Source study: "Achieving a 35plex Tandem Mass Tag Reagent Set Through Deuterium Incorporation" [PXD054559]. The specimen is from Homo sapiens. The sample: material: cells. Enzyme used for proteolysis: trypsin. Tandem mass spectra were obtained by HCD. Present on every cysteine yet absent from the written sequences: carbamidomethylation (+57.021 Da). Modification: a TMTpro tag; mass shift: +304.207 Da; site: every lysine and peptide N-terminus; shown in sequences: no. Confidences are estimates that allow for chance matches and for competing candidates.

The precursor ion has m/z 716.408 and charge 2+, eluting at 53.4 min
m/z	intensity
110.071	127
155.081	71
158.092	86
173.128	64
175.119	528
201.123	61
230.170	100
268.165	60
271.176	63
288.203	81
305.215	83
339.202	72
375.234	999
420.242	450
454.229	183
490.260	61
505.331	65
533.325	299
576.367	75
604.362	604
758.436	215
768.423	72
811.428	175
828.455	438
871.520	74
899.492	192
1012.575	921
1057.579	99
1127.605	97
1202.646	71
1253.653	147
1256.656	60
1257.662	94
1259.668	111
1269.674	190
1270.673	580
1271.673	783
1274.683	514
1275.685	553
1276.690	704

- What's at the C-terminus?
  Arginine (R).

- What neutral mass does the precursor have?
  The expression (m/z − 1.00728) × 2 evaluates to 1430.801 Da.

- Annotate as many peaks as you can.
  {"int PG": 155.081, "y1-17": 158.092, "int SL-28": 173.128, "y1": 175.119, "int SL": 201.123, "int PGI": 268.165, "y2-17": 271.176, "y2": 288.203, "intact tag": 305.215, "int LAPG": 339.202, "y3": 375.234, "b1": 420.242, "int PGIAD": 454.229, "y4": 490.260, "a2": 505.331, "b2": 533.325, "a3": 576.367, "b3": 604.362, "b5": 758.436, "y8-17": 811.428, "y8": 828.455, "b6": 871.520, "y9": 899.492, "y10": 1012.575, "b8": 1057.579}

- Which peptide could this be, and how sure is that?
  DLAPGIADSLR [99%]